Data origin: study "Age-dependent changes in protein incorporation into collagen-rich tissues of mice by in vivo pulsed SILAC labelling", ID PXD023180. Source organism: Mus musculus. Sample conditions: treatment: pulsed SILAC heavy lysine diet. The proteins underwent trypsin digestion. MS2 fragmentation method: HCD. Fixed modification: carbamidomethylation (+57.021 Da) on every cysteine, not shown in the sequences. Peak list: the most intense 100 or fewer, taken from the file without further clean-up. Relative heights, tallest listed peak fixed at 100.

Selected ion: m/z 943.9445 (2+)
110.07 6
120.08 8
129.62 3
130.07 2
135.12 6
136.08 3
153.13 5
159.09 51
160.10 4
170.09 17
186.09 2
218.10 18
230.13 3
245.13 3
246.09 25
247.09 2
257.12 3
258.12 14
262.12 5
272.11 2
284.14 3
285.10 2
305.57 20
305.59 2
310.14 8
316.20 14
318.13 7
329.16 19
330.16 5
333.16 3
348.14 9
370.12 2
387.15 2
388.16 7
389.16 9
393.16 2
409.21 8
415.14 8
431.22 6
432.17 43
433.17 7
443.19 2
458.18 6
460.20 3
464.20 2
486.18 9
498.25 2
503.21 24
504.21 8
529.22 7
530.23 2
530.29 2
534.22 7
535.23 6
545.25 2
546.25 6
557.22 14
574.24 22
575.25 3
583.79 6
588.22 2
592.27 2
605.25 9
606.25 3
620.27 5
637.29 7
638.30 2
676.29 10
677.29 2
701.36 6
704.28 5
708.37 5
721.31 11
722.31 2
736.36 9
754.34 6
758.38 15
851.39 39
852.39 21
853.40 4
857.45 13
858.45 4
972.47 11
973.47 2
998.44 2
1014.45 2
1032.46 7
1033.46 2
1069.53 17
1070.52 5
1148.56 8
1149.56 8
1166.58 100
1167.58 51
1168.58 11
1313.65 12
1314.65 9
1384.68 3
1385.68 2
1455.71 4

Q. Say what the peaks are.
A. 120.08 (imm(F)), 135.12 (y1-H2O+), 136.08 (imm(Y)), 153.13 (y1+), 159.09 (imm(W)), 160.10 (imm(W) isotope), 218.10 (a2+), 230.13 (int. WA-CO), 245.13 (int. FP), 246.09 (b2+), 247.09 (b2+ isotope), 258.12 (int. WA), 310.14 (int. PPD), 316.20 (y2+), 318.13 (int. MW), 329.16 (int. WAA), 330.16 (int. WAA isotope), 389.16 (int. MWA), 409.21 (int. PPDV), 415.14 (b3-NH3+), 431.22 (y3+), 432.17 (b3+), 433.17 (b3+ isotope), 460.20 (int. MWAA), 486.18 (b4-NH3+), 503.21 (b4+), 504.21 (b4+ isotope), 530.29 (y4+), 546.25 (a5+), 557.22 (b5-NH3+), 574.24 (b5+), 575.25 (b5+ isotope), 583.79 (y11++), 701.36 (y6+), 704.28 (b6-NH3+), 721.31 (b6+), 722.31 (b6+ isotope), 758.38 (y7+), 857.45 (y8+), 858.45 (y8+ isotope), 972.47 (y9+), 973.47 (y9+ isotope), 1069.53 (y10+), 1070.52 (y10+ isotope), 1148.56 (y11-H2O+), 1149.56 (y11-H2O+ isotope), 1166.58 (y11+), 1167.58 (y11+ isotope), 1168.58 (y11+ 2nd isotope), 1313.65 (y12+), 1314.65 (y12+ isotope), 1384.68 (y13+), 1385.68 (y13+ isotope), 1455.71 (y14+)

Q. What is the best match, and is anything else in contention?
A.
- NMWAAFPPDVGGNVDYK(+6) | 99%